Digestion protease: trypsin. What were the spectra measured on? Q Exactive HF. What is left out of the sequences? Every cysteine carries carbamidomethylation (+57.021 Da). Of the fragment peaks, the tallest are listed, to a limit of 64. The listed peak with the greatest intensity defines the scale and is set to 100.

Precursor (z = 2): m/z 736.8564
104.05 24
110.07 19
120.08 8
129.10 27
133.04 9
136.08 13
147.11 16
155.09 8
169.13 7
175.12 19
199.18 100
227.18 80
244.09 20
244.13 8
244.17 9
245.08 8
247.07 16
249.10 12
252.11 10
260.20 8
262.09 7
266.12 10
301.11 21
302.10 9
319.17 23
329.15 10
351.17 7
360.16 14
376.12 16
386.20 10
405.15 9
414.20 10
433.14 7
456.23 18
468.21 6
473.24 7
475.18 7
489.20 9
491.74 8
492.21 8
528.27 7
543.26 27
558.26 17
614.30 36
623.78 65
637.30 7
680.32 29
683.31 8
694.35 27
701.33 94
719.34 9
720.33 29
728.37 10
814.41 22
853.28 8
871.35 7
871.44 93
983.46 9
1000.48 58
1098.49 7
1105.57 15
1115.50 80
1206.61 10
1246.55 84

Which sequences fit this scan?
LLMDEGLSASHGSR (probable)

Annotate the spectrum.
175.12 y1 | 319.17 y3 | 456.23 y4 | 543.26 y5 | 614.30 y6 | 701.33 y7 | 351.17 y7++ | 814.41 y8 | 871.44 y9 | 1000.48 y10 | 1115.50 y11 | 558.26 y11++ | 1246.55 y12 | 623.78 y12++ | 680.32 y13++ | 227.18 b2 | 473.24 b4 | 683.31 y7-H2O | 491.74 y10-H2O++ | 1098.49 y11-NH3 | 199.18 a2 | 245.08 internal-DE | 247.07 internal-MD | 302.10 internal-DEG | 360.16 internal-LMD | 376.12 internal-MDE | 433.14 internal-MDEG | 489.20 internal-LMDE | 104.05 M immonium | 110.07 H immonium

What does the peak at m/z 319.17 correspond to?
m/z 319.17 is y3: the last 3 residues (GSR), charge 1+.

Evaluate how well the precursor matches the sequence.
Since the calculated m/z is 736.8617, the error works out to -7.2 ppm.

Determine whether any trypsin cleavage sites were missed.
No, none.